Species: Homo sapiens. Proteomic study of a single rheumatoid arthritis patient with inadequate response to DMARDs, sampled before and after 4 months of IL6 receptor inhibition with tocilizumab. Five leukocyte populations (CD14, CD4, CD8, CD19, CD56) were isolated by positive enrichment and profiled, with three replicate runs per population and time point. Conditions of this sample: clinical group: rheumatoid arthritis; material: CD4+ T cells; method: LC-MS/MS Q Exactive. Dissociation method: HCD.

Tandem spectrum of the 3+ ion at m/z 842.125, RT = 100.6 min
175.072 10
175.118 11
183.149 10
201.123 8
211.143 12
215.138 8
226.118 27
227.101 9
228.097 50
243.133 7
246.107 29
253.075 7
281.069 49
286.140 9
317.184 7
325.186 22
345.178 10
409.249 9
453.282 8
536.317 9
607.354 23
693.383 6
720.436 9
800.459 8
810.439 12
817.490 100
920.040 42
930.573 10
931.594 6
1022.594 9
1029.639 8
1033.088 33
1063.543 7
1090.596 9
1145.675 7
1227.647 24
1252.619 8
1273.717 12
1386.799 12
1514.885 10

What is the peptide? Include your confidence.
- SSAVDPEPQVKLEDVLPLAFTRL (99%)

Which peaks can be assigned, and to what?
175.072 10 b2
175.118 11 unassigned
183.149 10 internal LP-CO
201.123 8 unassigned
211.143 12 internal LP
215.138 8 internal LE-CO
226.118 27 internal PQ
227.101 9 internal PE
228.097 50 b3-H2O
243.133 7 internal LE
246.107 29 b3
253.075 7 unassigned
281.069 49 unassigned
286.140 9 internal AVD
317.184 7 unassigned
325.186 22 internal PQV
345.178 10 b4
409.249 9 y7++
453.282 8 internal PQVK
536.317 9 y4
607.354 23 y5
693.383 6 unassigned
720.436 9 y6
800.459 8 y7-NH3
810.439 12 unassigned
817.490 100 y7
920.040 42 y16++
930.573 10 y8
931.594 6 unassigned
1022.594 9 unassigned
1029.639 8 y9
1033.088 33 y18++
1063.543 7 unassigned
1090.596 9 y19++
1145.675 7 unassigned
1227.647 24 unassigned
1252.619 8 unassigned
1273.717 12 y11
1386.799 12 y12
1514.885 10 y13

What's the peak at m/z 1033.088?
mz=1033.088; ion=y18++; description=the last 18 residues (PEPQVKLEDVLPLAFTRL), charge 2+

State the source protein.
Heterochromatin protein 1-binding protein 3 (HP1BP3, Q5SSJ5), residues 248 to 270.

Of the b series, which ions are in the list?
b2, b3 and b4.